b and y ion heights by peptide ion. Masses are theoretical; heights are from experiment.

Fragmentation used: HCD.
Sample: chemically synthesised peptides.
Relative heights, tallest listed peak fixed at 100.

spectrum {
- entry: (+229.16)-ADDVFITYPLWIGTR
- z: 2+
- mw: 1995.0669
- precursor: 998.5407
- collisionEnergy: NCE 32
mz  Int.  annotation
175.119  11  y1
276.167  1  y2
301.207  15  b1
333.188  8  y3
416.234  41  b2
446.272  6  y4
531.261  100  b3
630.330  29  b4
632.352  5  y5
777.398  29  b5
842.488  21  y7
890.482  21  b6
991.530  15  b7
1005.552  11  y8
1106.599  18  y9
1154.593  10  b8
1219.683  9  y10
1364.730  3  b10
1366.752  10  y11
1465.820  12  y12
1580.847  3  y13
}

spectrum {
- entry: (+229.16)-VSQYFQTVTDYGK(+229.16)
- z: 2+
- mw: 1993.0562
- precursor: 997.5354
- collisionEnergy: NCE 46
mz  Int.  annotation
329.239  100  b1
376.276  34  y1
416.271  79  b2
433.297  69  y2
544.329  89  b3
596.361  41  y3
707.393  37  b4
711.387  7  y4
812.435  8  y5
854.461  14  b5
911.504  2  y6
982.520  10  b6
1012.551  2  y7
1083.567  2  b7
}

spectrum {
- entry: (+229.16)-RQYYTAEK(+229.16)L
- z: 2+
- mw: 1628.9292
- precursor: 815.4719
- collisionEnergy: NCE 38
mz  Int.  annotation
386.271  100  b1
489.360  98  y2
514.330  21  b2
571.296  11  b7²⁺
618.402  37  y3
677.393  12  b3
689.440  39  y4
749.925  91  b8²⁺
790.487  35  y5
840.457  17  b4
953.551  39  y6
1116.614  23  y7
1141.584  68  b7
1244.672  44  y8
}

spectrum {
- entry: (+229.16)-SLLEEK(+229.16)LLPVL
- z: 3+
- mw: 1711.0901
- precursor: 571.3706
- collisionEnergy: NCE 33
mz  Int.  annotation
132.102  4  y1
231.170  3  y2
328.223  26  y3
430.286  6  b2
441.307  2  y4
543.370  9  b3
579.860  41  b6²⁺
636.402  74  b7²⁺
672.413  2  b4
692.944  100  b8²⁺
741.471  2  b9²⁺
791.005  10  b10²⁺
801.456  3  b5
}